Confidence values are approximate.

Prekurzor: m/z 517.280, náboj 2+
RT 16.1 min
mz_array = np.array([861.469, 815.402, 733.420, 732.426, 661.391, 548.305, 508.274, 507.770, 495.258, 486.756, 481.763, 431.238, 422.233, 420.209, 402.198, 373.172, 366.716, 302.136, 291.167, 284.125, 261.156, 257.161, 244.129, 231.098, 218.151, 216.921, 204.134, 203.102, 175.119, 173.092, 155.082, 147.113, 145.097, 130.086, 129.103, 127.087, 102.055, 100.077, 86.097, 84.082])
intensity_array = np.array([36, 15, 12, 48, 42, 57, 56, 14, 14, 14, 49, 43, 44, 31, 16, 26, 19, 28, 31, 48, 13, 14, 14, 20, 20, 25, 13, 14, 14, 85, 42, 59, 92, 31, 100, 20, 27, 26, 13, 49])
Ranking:
- ATEAIKESGK (99%)
Mods: none | Share of listed intensity explained: 84% | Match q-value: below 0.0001 | Source protein: Treacle protein (Tcof1, O08784) | Protein's organism: Mus musculus | Order taken from the database: none
Fragment assignments: 84.082 -> imm. K-NH3; 86.097 -> imm. L/I; 102.055 -> imm. E; 129.103 -> y1-H2O; 130.086 -> y1-NH3; 145.097 -> a2; 147.113 -> y1; 155.082 -> b2-H2O; 173.092 -> b2; 203.102 -> int(TE-CO); 204.134 -> y2; 231.098 -> int(TE); 284.125 -> b3-H2O; 291.167 -> y3; 302.136 -> b3; 366.716 -> y7++; 373.172 -> b4; 402.198 -> y4-H2O; 420.209 -> y4; 422.233 -> y8-H2O++; 431.238 -> y8++; 481.763 -> y9++; 508.274 -> precursor-H2O++; 548.305 -> y5; 661.391 -> y6; 732.426 -> y7; 861.469 -> y8

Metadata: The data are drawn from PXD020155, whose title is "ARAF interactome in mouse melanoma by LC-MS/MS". Origin (species): Mus musculus. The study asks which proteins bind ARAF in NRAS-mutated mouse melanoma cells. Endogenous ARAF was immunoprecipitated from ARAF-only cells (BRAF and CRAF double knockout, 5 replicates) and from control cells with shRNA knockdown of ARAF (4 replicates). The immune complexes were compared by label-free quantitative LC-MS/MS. Recorded for this sample: strain: NRAS-mutated mouse melanoma cells; material: cultured melanoma cells; medium: HAM F-12 with 10% fetal bovine serum; extract: anti-ARAF immunoprecipitation, on-bead tryptic digest. Protease used: trypsin. The fragmentation method was HCD, and the measurements were made on Q Exactive HF-X.